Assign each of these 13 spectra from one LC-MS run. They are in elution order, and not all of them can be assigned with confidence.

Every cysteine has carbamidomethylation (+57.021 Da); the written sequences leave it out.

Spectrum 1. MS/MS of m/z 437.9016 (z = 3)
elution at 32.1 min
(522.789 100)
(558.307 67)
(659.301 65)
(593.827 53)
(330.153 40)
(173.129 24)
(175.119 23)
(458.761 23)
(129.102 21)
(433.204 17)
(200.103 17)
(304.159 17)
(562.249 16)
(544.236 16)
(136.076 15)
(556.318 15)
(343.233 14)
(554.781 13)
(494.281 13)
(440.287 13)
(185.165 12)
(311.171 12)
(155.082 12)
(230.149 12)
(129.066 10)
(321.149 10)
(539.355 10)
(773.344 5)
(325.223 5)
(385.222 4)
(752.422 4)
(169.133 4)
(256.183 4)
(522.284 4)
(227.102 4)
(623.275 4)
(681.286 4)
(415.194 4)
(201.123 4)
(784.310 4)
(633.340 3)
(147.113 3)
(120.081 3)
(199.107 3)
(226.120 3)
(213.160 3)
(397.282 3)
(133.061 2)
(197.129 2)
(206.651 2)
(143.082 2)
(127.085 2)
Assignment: TKIPVNPEEER, probability 99%
Labelled peaks:
175.119	y1
304.159	y2
433.204	y3
562.249	y4
659.301	y5
330.153	y5++
773.344	y6
230.149	b2
343.233	b3
440.287	b4
539.355	b5
415.194	y3-H2O
544.236	y4-H2O
321.149	y5-H2O++
325.223	b3-H2O
311.171	internal-PVN

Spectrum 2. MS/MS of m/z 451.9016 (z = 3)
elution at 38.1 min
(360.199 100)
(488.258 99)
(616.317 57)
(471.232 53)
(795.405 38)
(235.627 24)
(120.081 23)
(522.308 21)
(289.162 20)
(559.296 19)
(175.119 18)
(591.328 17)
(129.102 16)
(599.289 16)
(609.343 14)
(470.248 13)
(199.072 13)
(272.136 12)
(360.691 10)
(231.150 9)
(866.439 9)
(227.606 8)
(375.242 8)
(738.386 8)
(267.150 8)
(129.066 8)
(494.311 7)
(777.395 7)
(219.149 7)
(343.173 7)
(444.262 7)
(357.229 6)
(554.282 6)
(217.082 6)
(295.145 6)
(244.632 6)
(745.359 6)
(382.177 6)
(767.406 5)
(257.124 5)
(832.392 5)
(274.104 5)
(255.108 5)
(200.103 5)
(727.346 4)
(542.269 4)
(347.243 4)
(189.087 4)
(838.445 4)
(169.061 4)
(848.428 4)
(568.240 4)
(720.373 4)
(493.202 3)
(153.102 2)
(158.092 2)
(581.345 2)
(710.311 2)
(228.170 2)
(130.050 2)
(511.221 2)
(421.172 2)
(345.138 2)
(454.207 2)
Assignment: KVFFSEGAQANR, probability 99%
Labelled peaks:
175.119	y1
289.162	y2
360.199	y3
488.258	y4
244.632	y4++
559.296	y5
616.317	y6
745.359	y7
832.392	y8
228.170	b2
375.242	b3
522.308	b4
609.343	b5
738.386	b6
795.405	b7
866.439	b8
158.092	y1-NH3
272.136	y2-NH3
343.173	y3-NH3
470.248	y4-H2O
471.232	y4-NH3
542.269	y5-NH3
599.289	y6-NH3
727.346	y7-H2O
357.229	b3-H2O
591.328	b5-H2O
720.373	b6-H2O
360.691	b6-H2O++
777.395	b7-H2O
848.428	b8-H2O
347.243	a3
494.311	a4
581.345	a5
767.406	a7
838.445	a8
129.066	internal-GA
189.087	internal-SE-CO
199.072	internal-SE-H2O
200.103	internal-AQ
217.082	internal-SE
257.124	internal-GAQ
267.150	internal-FF-CO
274.104	internal-SEG
295.145	internal-FF
345.138	internal-SEGA
382.177	internal-FFS
421.172	internal-FSEG
511.221	internal-FFSE
120.081	F immonium

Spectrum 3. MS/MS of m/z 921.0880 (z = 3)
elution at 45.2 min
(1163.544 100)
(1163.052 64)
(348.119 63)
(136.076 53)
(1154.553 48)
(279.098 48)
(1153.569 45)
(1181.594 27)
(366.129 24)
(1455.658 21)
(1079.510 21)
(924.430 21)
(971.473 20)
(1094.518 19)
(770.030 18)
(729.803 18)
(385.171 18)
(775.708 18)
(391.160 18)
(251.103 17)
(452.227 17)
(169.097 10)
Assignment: no confident match

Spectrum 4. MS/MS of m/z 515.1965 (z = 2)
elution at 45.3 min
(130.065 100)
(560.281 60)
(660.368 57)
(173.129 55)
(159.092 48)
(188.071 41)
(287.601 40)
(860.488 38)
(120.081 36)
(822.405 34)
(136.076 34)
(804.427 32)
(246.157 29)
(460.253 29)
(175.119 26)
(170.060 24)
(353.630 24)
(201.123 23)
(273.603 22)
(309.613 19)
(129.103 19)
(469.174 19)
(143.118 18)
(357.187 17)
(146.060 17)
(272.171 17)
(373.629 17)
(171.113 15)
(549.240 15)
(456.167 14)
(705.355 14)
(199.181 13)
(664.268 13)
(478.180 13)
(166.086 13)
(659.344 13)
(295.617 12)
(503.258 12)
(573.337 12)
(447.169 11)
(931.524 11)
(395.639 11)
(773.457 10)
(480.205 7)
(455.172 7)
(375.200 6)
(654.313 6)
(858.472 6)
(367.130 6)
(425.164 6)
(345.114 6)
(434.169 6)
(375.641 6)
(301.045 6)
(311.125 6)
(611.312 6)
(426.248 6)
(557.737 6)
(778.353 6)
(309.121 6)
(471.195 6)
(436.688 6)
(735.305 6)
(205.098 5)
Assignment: not identified

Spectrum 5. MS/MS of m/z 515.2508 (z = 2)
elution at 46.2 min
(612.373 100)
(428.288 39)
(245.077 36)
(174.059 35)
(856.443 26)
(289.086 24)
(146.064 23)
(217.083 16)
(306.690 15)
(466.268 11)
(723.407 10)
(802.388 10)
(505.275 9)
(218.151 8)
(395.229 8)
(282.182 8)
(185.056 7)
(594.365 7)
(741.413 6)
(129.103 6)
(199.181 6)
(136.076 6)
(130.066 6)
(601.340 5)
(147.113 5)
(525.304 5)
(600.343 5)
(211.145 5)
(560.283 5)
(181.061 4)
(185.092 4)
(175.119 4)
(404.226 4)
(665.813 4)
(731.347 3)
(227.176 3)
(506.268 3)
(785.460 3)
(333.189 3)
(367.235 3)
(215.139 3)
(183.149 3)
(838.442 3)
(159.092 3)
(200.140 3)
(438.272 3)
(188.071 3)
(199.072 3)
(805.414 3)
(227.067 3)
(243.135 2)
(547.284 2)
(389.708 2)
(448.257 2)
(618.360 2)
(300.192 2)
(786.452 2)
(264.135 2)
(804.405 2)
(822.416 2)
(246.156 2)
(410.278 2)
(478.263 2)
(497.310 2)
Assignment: [+42.0106]-MDEPSPLAK, probability 99%
Labelled peaks:
147.113	y1
218.151	y2
428.288	y4
612.373	y6
306.690	y6++
741.413	y7
856.443	y8
174.059	b1
289.086	b2
129.103	y1-H2O
200.140	y2-H2O
410.278	y4-H2O
497.310	y5-H2O
594.365	y6-H2O
723.407	y7-H2O
146.064	a1
183.149	internal-PL-CO
185.092	internal-PS
211.145	internal-PL
217.083	internal-DE-CO
227.067	internal-DE-H2O
245.077	internal-DE
282.182	internal-PLA
395.229	internal-PSPL
466.268	internal-PSPLA

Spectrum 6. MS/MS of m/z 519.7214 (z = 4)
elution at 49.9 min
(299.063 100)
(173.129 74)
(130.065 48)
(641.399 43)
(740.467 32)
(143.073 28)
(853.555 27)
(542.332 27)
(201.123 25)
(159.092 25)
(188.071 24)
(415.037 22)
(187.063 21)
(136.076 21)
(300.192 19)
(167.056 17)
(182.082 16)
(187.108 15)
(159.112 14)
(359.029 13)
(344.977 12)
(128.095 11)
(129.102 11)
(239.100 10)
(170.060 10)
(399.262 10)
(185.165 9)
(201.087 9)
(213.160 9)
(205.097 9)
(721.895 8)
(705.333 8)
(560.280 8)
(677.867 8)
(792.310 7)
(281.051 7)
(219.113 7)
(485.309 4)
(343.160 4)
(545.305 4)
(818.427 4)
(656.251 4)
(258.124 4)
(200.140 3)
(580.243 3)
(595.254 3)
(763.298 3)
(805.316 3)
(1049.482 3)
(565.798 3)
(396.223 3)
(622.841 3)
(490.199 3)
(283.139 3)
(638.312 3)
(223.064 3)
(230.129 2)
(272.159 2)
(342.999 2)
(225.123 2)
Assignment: no reliable match
Several fragments fit a peptide of similar m/z: SVIVVGPQLK (2+), giving b2 187.108, b3 300.192, b4 399.262, y4 485.309, y5 542.332, y6 641.399, y7 740.467, y8 853.555

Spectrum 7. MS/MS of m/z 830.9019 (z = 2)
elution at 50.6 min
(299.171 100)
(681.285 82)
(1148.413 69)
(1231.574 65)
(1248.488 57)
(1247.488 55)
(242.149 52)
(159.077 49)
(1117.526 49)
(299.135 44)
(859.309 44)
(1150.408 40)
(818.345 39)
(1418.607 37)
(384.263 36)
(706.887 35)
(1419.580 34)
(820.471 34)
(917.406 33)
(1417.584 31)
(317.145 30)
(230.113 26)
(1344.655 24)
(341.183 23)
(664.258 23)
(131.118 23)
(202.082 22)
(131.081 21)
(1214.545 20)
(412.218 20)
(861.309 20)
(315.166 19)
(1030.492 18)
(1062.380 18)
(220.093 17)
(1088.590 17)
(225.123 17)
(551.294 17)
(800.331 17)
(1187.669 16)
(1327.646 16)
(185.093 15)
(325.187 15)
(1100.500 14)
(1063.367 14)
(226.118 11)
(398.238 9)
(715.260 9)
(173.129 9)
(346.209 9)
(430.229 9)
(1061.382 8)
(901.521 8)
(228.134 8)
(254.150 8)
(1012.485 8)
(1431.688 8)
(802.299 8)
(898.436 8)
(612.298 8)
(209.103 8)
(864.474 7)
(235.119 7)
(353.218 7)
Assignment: no peptide assigned

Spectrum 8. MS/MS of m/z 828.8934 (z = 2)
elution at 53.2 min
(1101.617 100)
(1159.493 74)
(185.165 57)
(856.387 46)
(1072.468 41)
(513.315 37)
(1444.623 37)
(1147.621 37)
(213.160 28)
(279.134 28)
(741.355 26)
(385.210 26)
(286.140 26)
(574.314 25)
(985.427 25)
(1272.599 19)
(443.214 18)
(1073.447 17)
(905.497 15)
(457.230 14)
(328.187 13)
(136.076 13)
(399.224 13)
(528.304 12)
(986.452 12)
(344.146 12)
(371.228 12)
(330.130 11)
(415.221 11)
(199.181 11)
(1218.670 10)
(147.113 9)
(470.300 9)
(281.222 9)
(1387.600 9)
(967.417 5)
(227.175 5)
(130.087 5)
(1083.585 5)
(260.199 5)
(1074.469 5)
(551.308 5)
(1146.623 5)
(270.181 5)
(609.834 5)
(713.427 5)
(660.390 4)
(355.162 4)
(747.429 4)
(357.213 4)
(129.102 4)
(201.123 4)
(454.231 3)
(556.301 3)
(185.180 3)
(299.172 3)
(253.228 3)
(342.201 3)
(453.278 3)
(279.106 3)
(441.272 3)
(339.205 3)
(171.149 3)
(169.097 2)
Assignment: VLGDLSSEDGCTYLK, probability 99%
Labelled peaks:
147.113	y1
260.199	y2
741.355	y6
856.387	y7
985.427	y8
1072.468	y9
1159.493	y10
1387.600	y12
1444.623	y13
213.160	b2
270.181	b3
385.210	b4
129.102	y1-H2O
130.087	y1-NH3
967.417	y8-H2O
185.165	a2
357.213	a4
201.123	internal-LS
286.140	internal-LGD
399.224	internal-LGDL
136.076	Y immonium

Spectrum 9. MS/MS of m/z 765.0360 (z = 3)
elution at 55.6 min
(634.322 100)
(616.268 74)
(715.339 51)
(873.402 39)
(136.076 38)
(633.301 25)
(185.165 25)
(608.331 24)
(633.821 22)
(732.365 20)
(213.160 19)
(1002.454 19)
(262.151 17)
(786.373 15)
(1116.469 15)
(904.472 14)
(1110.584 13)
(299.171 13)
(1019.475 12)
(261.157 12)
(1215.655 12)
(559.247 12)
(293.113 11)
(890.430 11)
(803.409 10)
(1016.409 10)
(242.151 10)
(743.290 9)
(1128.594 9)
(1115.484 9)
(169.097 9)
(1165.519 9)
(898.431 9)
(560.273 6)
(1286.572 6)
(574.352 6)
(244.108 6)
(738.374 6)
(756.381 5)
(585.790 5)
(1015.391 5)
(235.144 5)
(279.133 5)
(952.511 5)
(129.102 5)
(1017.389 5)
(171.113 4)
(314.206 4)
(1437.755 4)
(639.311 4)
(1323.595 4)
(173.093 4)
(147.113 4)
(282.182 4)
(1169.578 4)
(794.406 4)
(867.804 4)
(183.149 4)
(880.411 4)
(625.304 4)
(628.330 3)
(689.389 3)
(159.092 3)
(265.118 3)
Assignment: no reliable match

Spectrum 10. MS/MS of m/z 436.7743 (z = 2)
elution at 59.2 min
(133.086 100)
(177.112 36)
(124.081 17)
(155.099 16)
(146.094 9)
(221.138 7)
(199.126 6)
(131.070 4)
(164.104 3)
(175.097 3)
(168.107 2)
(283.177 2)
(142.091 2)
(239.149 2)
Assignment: unknown

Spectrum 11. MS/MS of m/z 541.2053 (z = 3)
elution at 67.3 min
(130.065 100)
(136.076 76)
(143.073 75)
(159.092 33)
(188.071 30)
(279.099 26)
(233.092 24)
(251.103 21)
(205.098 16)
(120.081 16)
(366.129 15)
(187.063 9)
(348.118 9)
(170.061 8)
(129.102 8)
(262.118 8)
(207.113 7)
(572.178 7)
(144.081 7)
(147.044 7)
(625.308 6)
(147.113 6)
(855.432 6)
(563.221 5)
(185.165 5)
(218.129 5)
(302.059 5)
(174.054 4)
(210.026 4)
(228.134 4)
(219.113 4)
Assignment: no reliable match

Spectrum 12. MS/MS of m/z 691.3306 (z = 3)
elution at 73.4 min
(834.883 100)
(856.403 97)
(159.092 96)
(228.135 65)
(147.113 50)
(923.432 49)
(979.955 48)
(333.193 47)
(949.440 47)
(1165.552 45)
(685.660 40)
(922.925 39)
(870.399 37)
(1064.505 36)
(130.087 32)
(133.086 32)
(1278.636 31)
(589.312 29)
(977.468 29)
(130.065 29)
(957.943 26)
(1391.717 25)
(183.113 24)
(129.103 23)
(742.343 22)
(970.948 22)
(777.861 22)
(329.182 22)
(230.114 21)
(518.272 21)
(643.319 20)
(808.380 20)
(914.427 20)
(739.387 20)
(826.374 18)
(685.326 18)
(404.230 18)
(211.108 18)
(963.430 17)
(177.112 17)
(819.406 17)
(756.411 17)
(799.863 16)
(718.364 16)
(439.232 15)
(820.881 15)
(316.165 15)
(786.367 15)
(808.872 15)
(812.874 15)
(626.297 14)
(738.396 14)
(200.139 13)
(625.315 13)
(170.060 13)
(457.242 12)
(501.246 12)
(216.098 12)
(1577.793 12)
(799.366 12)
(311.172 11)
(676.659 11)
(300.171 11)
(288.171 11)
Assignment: unidentified

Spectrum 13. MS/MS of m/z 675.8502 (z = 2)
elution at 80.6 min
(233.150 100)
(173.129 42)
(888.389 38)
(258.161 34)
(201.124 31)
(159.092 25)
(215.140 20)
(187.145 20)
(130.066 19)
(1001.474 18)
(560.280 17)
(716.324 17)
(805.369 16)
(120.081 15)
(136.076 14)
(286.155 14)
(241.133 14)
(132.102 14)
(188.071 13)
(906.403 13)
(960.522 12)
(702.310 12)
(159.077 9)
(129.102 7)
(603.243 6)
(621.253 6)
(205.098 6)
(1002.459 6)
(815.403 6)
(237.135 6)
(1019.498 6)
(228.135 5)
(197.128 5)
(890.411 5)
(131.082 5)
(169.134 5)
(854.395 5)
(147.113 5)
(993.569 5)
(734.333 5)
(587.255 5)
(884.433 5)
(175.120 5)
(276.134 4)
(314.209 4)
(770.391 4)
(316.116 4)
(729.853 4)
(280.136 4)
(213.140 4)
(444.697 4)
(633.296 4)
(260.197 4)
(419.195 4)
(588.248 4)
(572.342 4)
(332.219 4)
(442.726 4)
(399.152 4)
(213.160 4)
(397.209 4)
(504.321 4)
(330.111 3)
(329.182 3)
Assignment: none found

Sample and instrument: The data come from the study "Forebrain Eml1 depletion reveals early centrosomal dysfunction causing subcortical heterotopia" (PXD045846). Source organism: Mus musculus. Proteins were subjected to digestion with trypsin. Run on Q Exactive, fragmented with HCD.